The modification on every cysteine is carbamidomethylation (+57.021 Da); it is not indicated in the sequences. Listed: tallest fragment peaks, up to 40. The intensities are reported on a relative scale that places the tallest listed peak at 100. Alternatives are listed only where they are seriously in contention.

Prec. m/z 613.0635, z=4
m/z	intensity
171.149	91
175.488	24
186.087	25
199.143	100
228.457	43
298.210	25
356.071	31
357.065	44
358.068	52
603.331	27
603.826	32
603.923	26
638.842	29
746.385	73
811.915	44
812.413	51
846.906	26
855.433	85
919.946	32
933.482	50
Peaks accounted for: 603.331 y11++, 638.842 y12++, 746.385 y14++, 811.915 y15++, 855.433 y16++, 919.946 y17++, 199.143 b2, 298.210 b3, 846.906 y16-NH3++, 171.149 a2, 186.087 int(GQ), 812.413 y15++ isotope
Best hit: VVVAGGQESMSQAPHAQNLRGGQK
Conf.: 90%
Could also be: none found
Modified residues: none
Monoisotopic mass: 2448.2292 Da
Error: -1.8 ppm
Intensity explained: 67%
Cleavages seen: 8 of 23

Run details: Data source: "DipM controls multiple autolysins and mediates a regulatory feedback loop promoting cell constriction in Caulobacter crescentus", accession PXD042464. Material from Caulobacter vibrioides was analysed. Formaldehyde-crosslinked cells grown in M2G with xylose were lysed (French press, Triton X-100), anti-FLAG magnetic bead pull-down, on-bead trypsin digestion, C18 cleanup, LC-MS/MS on Q Exactive Plus. Sample details: strain: NA1000 derivative; material: cells; extract: anti-FLAG co-immunoprecipitation after formaldehyde crosslinking. enzyme=trypsin. Acquired on Q Exactive Plus with HCD.